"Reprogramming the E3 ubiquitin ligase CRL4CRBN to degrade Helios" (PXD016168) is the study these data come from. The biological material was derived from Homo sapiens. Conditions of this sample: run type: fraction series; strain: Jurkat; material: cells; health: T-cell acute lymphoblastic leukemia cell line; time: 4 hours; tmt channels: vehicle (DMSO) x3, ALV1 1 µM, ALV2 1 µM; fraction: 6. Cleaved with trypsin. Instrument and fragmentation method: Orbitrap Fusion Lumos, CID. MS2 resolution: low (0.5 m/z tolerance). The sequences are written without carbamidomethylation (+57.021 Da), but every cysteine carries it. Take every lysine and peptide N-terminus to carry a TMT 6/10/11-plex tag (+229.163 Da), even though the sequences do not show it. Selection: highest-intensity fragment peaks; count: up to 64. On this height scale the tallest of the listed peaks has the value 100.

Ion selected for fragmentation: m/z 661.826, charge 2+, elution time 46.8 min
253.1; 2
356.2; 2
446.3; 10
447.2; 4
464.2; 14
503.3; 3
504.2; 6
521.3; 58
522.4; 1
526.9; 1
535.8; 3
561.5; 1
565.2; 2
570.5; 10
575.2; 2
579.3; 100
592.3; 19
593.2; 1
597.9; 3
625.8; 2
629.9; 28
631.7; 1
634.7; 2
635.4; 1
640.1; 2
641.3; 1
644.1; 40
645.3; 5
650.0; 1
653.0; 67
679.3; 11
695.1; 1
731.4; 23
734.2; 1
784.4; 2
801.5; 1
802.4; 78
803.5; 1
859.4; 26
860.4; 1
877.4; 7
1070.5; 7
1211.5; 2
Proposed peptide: DTPTSAGPNSF
P(correct): 99%
Modifications: only the fixed ones
Share of listed intensity explained: 61%
Cleavages seen: 6 of 10
Taxon: Homo sapiens
Observed mass: 1321.637 Da
Fragment assignments: 253.1 [y2 +SF], 464.2 [y4 +PN], 521.3 [y5 +G], 592.3 [y6 +A], 679.3 [y7 +S], 877.4 [y9 +PT], 446.3 [b2 +DT], 731.4 [b5 +PTS], 802.4 [b6 +A], 859.4 [b7 +G], 1070.5 [b9 +PN], 503.3 [y5-H2O], 504.2 [y5-NH3], 575.2 [y6-NH3], 784.4 [b6-H2O], 653.0 [precursor-H2O++], 522.4 [y5 isotope], 593.2 [y6 isotope], 803.5 [b6 isotope]